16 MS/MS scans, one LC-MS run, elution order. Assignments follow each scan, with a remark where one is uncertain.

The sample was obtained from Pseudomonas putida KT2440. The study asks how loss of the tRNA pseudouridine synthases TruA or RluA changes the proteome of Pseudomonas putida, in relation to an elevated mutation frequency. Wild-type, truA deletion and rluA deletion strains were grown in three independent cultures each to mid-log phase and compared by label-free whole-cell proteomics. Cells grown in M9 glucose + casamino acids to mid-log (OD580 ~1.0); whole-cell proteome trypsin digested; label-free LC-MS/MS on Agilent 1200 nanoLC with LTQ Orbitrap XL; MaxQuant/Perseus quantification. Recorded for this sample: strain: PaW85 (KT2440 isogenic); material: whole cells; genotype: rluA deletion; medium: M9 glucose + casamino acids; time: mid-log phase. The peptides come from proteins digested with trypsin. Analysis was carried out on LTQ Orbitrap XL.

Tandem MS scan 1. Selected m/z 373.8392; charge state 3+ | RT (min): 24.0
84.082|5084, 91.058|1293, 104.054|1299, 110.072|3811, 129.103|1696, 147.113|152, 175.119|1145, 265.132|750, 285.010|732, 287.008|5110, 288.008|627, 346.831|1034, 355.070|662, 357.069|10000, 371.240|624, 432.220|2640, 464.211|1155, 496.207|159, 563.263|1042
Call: KM[Oxidation]SGHMGAER (prob. 75%); alternatively KMSGHM[Oxidation]GAER (prob. 15%)
Same sequence; the site is what is uncertain.
Source protein: Large ribosomal subunit protein uL3 (rplC, Q88QN5)
Protein positions: 160-169
Observed mass: 1118.496 Da
Assigned peaks for the first candidate:
* 175.119 = y1 +R
* 432.220 = y4 +GAE
* 563.263 = y5 +M
* 496.207 = y9++
* 464.211 = y9-CH4SO++
* 84.082 = imm K-NH3
* 104.054 = imm M
* 110.072 = imm H

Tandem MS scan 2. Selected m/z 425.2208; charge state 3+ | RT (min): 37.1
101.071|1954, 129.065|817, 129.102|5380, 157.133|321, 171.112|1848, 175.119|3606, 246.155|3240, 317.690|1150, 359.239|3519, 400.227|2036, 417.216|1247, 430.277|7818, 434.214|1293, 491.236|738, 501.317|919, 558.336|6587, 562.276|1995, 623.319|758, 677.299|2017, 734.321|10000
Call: EKQGDSAGAALAR (prob. 99%)
Theoretical neutral mass: 1272.6422 Da
Error: -1.3 ppm
Source protein: Uncharacterized protein (PP_4682, Q88DY6)
Protein positions: 247-259
Observed mass: 1272.641 Da
Assigned peaks:
* 175.119 = y1 +R
* 246.155 = y2 +A
* 359.239 = y3 +L
* 430.277 = y4 +A
* 501.317 = y5 +A
* 558.336 = y6 +G
* 129.065 = internal AG
* 101.071 = imm Q
Probable co-eluting peptide: IGDQMQR, 2+, precursor 424.21. Ions: b2 171.112, y3 434.214, y4 562.276, y5 677.299, y6 734.321

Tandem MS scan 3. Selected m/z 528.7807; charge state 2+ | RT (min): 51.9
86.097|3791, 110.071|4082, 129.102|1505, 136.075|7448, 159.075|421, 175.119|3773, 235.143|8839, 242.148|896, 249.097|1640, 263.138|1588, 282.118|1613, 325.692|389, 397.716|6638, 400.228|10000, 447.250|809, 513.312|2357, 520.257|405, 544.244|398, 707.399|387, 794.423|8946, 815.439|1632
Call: YVSGHIPGAR (prob. 99%)
Theoretical neutral mass: 1055.5512 Da
Error: -4.1 ppm
Source protein: Sulfurtransferase (rhdA, Q88DC0)
Protein positions: 36-45
Observed mass: 1055.547 Da
Assigned peaks:
* 175.119 = y1 +R
* 400.228 = y4 +PGA
* 513.312 = y5 +I
* 325.692 = y6++ +H
* 707.399 = y7 +G
* 794.423 = y8 +S
* 397.716 = y8++
* 447.250 = y9++ +V
* 263.138 = b2 +YV
* 544.244 = b5 +SGH
* 235.143 = a2
* 282.118 = internal SGH
* 86.097 = imm L/I
* 110.071 = imm H
* 136.075 = imm Y

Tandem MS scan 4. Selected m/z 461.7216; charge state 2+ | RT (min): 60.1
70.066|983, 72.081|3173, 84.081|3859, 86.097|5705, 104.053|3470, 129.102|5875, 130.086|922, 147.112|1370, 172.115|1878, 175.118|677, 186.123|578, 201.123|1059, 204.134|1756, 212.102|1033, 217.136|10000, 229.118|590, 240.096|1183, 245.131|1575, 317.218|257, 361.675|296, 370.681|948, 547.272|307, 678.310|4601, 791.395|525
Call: MIMAEAEK (prob. 98%)
Theoretical neutral mass: 921.4300 Da
Error: -1.4 ppm
Source protein: Small ribosomal subunit protein uS17 (rpsQ, A0A1L7N6I2)
Protein positions: 1-8
Observed mass: 921.429 Da
Assigned peaks:
* 147.112 = y1 +K
* 547.272 = y5
* 678.310 = y6 +M
* 791.395 = y7 +I
* 245.131 = b2 +MI
* 129.102 = y1-H2O
* 130.086 = y1-NH3
* 217.136 = a2
* 84.081 = imm K-NH3
* 86.097 = imm L/I
* 104.053 = imm M

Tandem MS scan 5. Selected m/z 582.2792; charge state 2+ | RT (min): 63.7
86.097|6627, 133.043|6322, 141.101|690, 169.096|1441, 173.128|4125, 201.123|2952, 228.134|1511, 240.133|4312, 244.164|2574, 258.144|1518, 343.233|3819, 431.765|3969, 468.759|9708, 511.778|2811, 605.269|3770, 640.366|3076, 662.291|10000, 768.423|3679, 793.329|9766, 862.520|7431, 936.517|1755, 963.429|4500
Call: VTGIMGPSGC[Carbamidomethyl]GK (prob. 90%)
Theoretical neutral mass: 1162.5475 Da
Error: -3.1 ppm
Source protein: Intermembrane phospholipid transport system ATP-binding protein MlaF (mlaF, Q88P94)
Protein positions: 36-47
Observed mass: 1162.544 Da
Assigned peaks:
* 605.269 = y6
* 662.291 = y7 +G
* 793.329 = y8 +M
* 963.429 = y10 +GI
* 201.123 = b2 +VT
* 258.144 = b3 +G
* 240.133 = b3-H2O
* 173.128 = a2
* 86.097 = imm L/I
* 133.043 = imm C(cam)

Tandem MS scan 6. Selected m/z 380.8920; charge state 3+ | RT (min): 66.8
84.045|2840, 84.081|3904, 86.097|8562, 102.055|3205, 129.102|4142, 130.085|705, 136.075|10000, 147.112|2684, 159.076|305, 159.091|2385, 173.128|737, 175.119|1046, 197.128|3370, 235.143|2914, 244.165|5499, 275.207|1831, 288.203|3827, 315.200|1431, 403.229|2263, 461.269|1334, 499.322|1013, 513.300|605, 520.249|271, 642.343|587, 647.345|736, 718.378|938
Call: KLAEAEALAPK (prob. 85%); alternatively KLAEAEAIAPK (prob. 15%)
Mass alone cannot separate the I and L versions.
Theoretical neutral mass: 1139.6550 Da
Error: -0.7 ppm
Source protein: DUF2934 domain-containing protein (PP_4054, Q88FN5)
Protein positions: 42-52
Observed mass: 1139.654 Da
Assigned peaks for the first candidate:
* 147.112 = y1 +K
* 244.165 = y2 +P
* 315.200 = y3 +A
* 499.322 = y5 +AL
* 513.300 = b5
* 642.343 = b6 +E
* 129.102 = y1-H2O
* 130.085 = y1-NH3
* 84.045 = imm E-H2O
* 84.081 = imm K-NH3
* 86.097 = imm L/I
* 102.055 = imm E

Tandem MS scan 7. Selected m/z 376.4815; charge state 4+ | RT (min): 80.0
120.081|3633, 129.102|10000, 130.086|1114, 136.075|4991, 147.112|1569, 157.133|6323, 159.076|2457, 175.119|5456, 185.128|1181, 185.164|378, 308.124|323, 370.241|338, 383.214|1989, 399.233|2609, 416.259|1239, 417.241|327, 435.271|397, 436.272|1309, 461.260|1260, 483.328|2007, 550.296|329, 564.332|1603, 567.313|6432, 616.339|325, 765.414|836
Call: KLQLVGVGYKAQAK (prob. 90%)
Theoretical neutral mass: 1501.8980 Da
Error: -0.8 ppm
Source protein: Large ribosomal subunit protein uL6 (rplF, Q88QM0)
Protein positions: 86-99
Observed mass: 1501.897 Da
Assigned peaks:
* 147.112 = y1 +K
* 417.241 = y4 +AQA
* 765.414 = y7 +GYK
* 383.214 = y7++
* 461.260 = y9++ +GV
* 370.241 = b3 +KLQ
* 483.328 = b4 +L
* 129.102 = y1-H2O
* 130.086 = y1-NH3
* 399.233 = y4-H2O
* 136.075 = imm Y

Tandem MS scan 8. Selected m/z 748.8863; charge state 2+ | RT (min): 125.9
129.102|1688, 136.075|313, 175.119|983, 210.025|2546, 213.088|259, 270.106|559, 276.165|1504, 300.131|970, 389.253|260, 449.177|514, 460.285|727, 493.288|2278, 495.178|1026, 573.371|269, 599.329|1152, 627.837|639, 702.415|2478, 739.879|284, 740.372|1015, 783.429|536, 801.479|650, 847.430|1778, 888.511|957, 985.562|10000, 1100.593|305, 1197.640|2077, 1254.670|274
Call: AGNGPDPSVELAITR (prob. 40%); alternatively AGNGPDPSVEIAITR (prob. 40%); alternatively AGNGPDPSVELALTR (prob. 15%)
Mass alone cannot separate the I and L versions.
Observed mass: 1495.758 Da
Assigned peaks for the first candidate:
* 175.119 = y1 +R
* 276.165 = y2 +T
* 389.253 = y3 +I
* 460.285 = y4 +A
* 573.371 = y5 +L
* 702.415 = y6 +E
* 801.479 = y7 +V
* 888.511 = y8 +S
* 985.562 = y9 +P
* 493.288 = y9++
* 1100.593 = y10 +D
* 1197.640 = y11 +P
* 599.329 = y11++
* 1254.670 = y12 +G
* 627.837 = y12++
* 300.131 = b4
* 495.178 = b6-NH3
* 739.879 = p-H2O++
* 740.372 = p-NH3++
* 213.088 = internal PD
* 270.106 = internal GPD

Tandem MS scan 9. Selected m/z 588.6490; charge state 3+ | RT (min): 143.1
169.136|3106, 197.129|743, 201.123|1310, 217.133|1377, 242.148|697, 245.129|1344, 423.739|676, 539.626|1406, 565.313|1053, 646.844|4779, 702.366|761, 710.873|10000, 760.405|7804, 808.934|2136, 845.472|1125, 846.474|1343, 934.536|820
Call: FPVQYVNRPNLNFR (prob. 90%)
Theoretical neutral mass: 1762.9267 Da
Error: -0.9 ppm
Source protein: Sulfate adenylyltransferase subunit 1 (cysNC, Q88NA8)
Protein positions: 246-259
Observed mass: 1762.925 Da
Assigned peaks:
* 760.405 = y6
* 565.313 = y9++ +VNR
* 646.844 = y10++ +Y
* 710.873 = y11++ +Q
* 808.934 = y13++ +PV
* 539.626 = y13+++
* 245.129 = b2 +FP
* 702.366 = y11-NH3++
* 217.133 = a2
* 197.129 = internal PV

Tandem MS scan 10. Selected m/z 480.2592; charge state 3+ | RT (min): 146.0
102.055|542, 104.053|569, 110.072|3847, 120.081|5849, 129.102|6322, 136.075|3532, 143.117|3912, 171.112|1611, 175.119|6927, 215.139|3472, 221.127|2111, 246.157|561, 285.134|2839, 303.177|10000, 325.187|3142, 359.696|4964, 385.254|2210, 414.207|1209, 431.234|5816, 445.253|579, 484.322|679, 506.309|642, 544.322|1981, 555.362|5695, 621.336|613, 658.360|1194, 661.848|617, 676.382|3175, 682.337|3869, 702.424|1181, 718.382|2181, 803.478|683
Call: NPLLEDVNLQGAR (prob. 99%)
Theoretical neutral mass: 1437.7576 Da
Error: -1.3 ppm
Source protein: Cell division protein FtsZ (ftsZ, Q59692)
Protein positions: 247-259
Observed mass: 1437.756 Da
Assigned peaks:
* 175.119 = y1 +R
* 246.157 = y2 +A
* 303.177 = y3 +G
* 431.234 = y4 +Q
* 544.322 = y5 +L
* 658.360 = y6 +N
* 325.187 = b3 +NPL
* 682.337 = b6 +LED
* 414.207 = y4-NH3
* 102.055 = imm E
Probable co-eluting peptide: GVTFAVPLR, 2+, precursor 480.29. Ions: y3 385.254, y4 484.322, y5 555.362, y6 702.424, y7 803.478

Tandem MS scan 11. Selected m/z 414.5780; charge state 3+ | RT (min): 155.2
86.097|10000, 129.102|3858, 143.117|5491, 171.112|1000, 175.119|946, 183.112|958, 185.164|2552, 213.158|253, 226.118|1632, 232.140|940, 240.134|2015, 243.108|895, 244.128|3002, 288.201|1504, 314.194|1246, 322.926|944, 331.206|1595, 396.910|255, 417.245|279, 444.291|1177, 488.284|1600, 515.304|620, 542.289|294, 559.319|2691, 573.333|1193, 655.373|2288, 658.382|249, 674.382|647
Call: VLNQITELVGR (prob. 99%)
Theoretical neutral mass: 1240.7139 Da
Error: -1.4 ppm
Observed mass: 1240.712 Da
Assigned peaks:
* 175.119 = y1 +R
* 232.140 = y2 +G
* 331.206 = y3 +V
* 444.291 = y4 +L
* 573.333 = y5 +E
* 674.382 = y6 +T
* 213.158 = b2 +VL
* 185.164 = a2
* 86.097 = imm L/I

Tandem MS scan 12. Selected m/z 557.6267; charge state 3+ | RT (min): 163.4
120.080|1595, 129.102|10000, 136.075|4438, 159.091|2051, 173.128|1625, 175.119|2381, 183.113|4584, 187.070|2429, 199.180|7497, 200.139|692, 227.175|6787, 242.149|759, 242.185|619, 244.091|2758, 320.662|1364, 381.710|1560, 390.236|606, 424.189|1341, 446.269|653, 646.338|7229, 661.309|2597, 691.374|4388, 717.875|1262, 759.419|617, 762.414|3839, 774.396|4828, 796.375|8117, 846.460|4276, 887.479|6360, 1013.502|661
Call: ATHNPFAGLAGMLKKD (prob. 90%)
Theoretical neutral mass: 1669.8610 Da
Error: -1.6 ppm
Source protein: Putative HNH nuclease YajD (yajD, Q88E82)
Protein positions: 108-123
Observed mass: 1669.858 Da
Assigned peaks:
* 390.236 = y3 +KKD
* 691.374 = y6 +GML
* 762.414 = y7 +A
* 381.710 = y7++
* 424.189 = b4
* 796.375 = b8
* 242.149 = internal AGL
* 120.080 = imm F

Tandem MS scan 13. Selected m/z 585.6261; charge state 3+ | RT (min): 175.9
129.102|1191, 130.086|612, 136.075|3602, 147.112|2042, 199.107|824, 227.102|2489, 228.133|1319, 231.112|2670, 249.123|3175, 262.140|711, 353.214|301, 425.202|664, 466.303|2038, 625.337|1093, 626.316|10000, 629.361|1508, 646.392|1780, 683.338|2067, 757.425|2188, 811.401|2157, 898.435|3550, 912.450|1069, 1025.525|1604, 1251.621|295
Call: EFINPEIDKLMYDK (prob. 99%)
Theoretical neutral mass: 1753.8597 Da
Error: -1.8 ppm
Source protein: Uncharacterized protein (PP_1788, Q88LY8)
Protein positions: 74-87
Observed mass: 1753.856 Da
Assigned peaks:
* 147.112 = y1 +K
* 262.140 = y2 +D
* 425.202 = y3 +Y
* 912.450 = y7
* 1025.525 = y8 +I
* 1251.621 = y10 +PE
* 626.316 = y10++
* 683.338 = y11++ +N
* 129.102 = y1-H2O
* 130.086 = y1-NH3
* 249.123 = a2
* 199.107 = internal PE-CO
* 227.102 = internal PE
* 228.133 = internal IN
* 136.075 = imm Y

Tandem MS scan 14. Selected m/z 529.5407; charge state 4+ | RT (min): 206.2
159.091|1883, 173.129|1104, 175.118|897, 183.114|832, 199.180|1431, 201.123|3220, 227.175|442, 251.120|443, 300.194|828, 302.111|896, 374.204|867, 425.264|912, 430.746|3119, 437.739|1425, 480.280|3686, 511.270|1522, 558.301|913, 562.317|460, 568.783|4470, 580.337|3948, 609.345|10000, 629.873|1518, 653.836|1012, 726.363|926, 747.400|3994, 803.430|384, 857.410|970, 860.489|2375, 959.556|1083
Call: LLTDPEGMVSIVLGQHHIR (prob. 99%)
Theoretical neutral mass: 2114.1306 Da
Error: +1.4 ppm
Source protein: Beta sliding clamp (dnaN, P0A120)
Protein positions: 207-225
Observed mass: 2114.134 Da
Assigned peaks:
* 175.118 = y1 +R
* 425.264 = y3 +HI
* 562.317 = y4 +H
* 747.400 = y6 +GQ
* 374.204 = y6++
* 860.489 = y7 +L
* 430.746 = y7++
* 959.556 = y8 +V
* 480.280 = y8++
* 580.337 = y10++ +SI
* 629.873 = y11++ +V
* 558.301 = y15+++
* 227.175 = b2 +LL
* 726.363 = b7
* 857.410 = b8 +M
* 199.180 = a2
* 173.129 = internal SI-CO
* 183.114 = internal SI-H2O
* 201.123 = internal SI
* 300.194 = internal VSI

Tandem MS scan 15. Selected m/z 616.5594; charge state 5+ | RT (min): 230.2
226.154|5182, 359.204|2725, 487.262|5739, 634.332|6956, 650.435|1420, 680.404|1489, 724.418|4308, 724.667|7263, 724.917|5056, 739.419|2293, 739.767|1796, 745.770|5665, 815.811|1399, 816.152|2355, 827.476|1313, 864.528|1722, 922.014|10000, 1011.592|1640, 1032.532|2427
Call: ALIRPVVDFPKPGVIFRDITPLFQSPR (prob. 90%)
Theoretical neutral mass: 3077.7542 Da
Error: +2.1 ppm
Source protein: Adenine phosphoribosyltransferase (apt, Q88F33)
Protein positions: 10-36
Observed mass: 3077.761 Da
Assigned peaks:
* 359.204 = y3 +SPR
* 487.262 = y4 +Q
* 634.332 = y5 +F
* 922.014 = y16++
* 650.435 = b6
* 864.528 = b8 +VD
* 1011.592 = b9 +F
* 745.770 = b20+++
* 815.811 = b22+++ +PL
* 226.154 = internal PK
* 816.152 = b22+++ isotope

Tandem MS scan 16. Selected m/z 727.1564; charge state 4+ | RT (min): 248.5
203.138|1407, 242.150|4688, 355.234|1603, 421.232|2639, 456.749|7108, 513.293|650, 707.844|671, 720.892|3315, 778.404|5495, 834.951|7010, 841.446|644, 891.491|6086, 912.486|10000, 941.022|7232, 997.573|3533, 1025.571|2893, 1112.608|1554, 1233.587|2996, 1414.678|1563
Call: ALRDTGINAIVLLDSQIDHTTGLLSLR (prob. 90%)
Theoretical neutral mass: 2904.6033 Da
Error: -2.3 ppm
Source protein: Coenzyme PQQ synthesis protein B (pqqB, Q88QV5)
Protein positions: 75-101
Observed mass: 2904.596 Da
Assigned peaks:
* 997.573 = y9
* 1112.608 = y10 +D
* 720.892 = y13++ +SQI
* 778.404 = y14++ +D
* 834.951 = y15++ +L
* 891.491 = y16++ +L
* 941.022 = y17++ +V
* 841.446 = b8
* 421.232 = b8++
* 912.486 = b9 +A
* 456.749 = b9++
* 1025.571 = b10 +I
* 513.293 = b10++
* 242.150 = internal QI